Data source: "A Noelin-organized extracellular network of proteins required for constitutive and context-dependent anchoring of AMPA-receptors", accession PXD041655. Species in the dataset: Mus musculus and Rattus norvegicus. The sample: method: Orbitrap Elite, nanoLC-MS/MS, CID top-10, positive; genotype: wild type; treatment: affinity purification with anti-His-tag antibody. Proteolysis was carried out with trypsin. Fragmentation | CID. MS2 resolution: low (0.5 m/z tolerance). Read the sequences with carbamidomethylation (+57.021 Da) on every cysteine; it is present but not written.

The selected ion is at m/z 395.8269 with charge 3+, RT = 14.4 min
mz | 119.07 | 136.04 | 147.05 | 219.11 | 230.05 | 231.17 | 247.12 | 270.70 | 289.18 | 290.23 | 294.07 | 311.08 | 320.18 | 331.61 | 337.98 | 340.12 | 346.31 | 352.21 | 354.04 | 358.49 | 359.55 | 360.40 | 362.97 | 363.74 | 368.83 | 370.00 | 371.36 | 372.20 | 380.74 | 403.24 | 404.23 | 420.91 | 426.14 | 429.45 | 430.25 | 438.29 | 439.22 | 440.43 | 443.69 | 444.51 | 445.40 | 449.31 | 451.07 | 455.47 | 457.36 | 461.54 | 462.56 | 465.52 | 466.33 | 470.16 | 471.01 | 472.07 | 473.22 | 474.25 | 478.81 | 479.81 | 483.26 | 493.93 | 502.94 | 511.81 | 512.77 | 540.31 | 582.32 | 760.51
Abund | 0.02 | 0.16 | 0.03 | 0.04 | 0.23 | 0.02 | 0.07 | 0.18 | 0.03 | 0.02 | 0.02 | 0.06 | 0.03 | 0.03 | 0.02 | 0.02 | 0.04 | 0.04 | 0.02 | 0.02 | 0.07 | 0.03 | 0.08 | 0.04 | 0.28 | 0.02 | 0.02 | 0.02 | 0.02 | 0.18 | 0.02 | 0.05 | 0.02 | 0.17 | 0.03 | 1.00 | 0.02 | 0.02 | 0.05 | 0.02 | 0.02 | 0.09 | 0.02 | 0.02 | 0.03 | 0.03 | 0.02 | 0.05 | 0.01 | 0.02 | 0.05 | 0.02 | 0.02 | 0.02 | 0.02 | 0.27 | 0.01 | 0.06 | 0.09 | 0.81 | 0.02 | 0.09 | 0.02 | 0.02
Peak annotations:
y7^2 438.29
y8^2 511.81
y4^2 270.70
y3 403.24
y7-18^2 429.45
Imm-Y 136.04
y4 540.31
y8-18^2 502.94
b7^2 449.31
b2 311.08
y5^2 352.21
y2 289.18
b3 426.14
y3 iso1 404.23
Leading candidate: YM(+15.99)DGYHNNR (very strong)
Mods: oxidation on M2
Explained intensity: 58%
Backbone bonds with an ion: 7 of 8
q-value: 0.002
Neutral mass: 1184.459 Da
Order taken from the database: N8-R9